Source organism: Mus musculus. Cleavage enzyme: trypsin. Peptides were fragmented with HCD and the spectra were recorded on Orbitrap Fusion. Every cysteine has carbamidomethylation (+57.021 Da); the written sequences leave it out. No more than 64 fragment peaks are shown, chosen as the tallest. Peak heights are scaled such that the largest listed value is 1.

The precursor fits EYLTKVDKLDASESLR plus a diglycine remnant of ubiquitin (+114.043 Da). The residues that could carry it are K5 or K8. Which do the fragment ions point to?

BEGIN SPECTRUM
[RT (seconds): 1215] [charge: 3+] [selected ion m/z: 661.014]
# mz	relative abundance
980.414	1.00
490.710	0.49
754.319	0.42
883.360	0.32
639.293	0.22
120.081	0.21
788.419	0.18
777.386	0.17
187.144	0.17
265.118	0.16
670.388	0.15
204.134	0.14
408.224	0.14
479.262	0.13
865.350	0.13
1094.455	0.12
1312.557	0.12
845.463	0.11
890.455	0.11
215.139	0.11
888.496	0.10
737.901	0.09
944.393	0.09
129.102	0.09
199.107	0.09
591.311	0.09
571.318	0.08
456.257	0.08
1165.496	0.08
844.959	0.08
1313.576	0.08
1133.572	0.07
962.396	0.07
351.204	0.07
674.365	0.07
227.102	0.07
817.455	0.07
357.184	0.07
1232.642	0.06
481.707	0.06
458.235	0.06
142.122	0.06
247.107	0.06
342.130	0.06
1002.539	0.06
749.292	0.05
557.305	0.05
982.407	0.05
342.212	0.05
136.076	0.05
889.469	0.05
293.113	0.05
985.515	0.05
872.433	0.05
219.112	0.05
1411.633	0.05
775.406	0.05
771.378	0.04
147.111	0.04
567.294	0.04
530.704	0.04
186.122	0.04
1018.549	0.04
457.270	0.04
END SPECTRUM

The assignment to K5 agrees with y10++ at 567.294, y10 at 1133.572 and y11 at 1232.642, while the assignment to K8 does not. Localized to K5: EYLTK[GG]VDKLDASESLR.

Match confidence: high
What each peak is:
mz,ion
591.311,y5
777.386,y7
890.455,y8
1018.549,y9
1133.572,y10
567.294,y10++
1232.642,y11
737.901,y12++
788.419,y13++
844.959,y14++
293.113,b2
872.433,y8-H2O
265.118,a2
136.076,imm(Y)
845.463,y14++ 13C